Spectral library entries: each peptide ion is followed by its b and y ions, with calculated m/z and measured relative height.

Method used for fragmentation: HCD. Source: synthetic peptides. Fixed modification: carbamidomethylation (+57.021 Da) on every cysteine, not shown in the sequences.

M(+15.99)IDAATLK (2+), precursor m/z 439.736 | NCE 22
618.3457 999 <y6>
261.1267 230 <b2>
503.3188 144 <y5>
731.4298 129 <y7>
361.2445 120 <y3>
147.1128 105 <y1>
432.2816 86 <y4>
260.1969 64 <y2>
376.1537 53 <b3>
447.1908 15 <b4>
309.6765 13 <y6 2+>
518.2279 12 <b5>
366.2185 2 <y7 2+>

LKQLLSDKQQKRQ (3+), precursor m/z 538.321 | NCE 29
686.3888 999 <y11 2+>
622.3595 464 <y10 2+>
242.1863 274 <b2>
565.8174 274 <y9 2+>
687.3896 201 <y5>
408.2459 177 <y6 2+>
509.2754 162 <y8 2+>
370.2449 149 <b3>
750.4363 97 <y12 2+>
559.3311 65 <y4>
483.3289 36 <b4>
303.1775 34 <y2>
1017.5436 32 <y8>
431.2725 32 <y3>
465.7594 27 <y7 2+>
798.4720 26 <b7>
815.4846 26 <y6>
1130.6277 20 <y9>
147.0764 20 <y1>
596.4130 19 <b5>
344.1985 17 <y5 2+>
399.7396 17 <b7 2+>
930.5115 10 <y7>
733.9437 7 <b12 2+>
527.8164 6 <b9 2+>
926.5670 6 <b8>
655.8932 6 <b11 2+>
280.1692 3 <y4 2+>
591.8457 3 <b10 2+>
683.4450 3 <b6>

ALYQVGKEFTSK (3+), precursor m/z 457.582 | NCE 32
895.4883 999 <y8>
796.4199 940 <y7>
593.8088 472 <y10 2+>
147.1128 375 <y1>
185.1284 311 <b2>
611.3035 303 <y5>
482.2609 284 <y4>
234.1448 243 <y2>
335.1925 215 <y3>
512.2771 140 <y9 2+>
448.2478 132 <y8 2+>
1023.5469 104 <y9>
398.7136 100 <y7 2+>
739.3985 82 <y6>
370.2029 26 <y6 2+>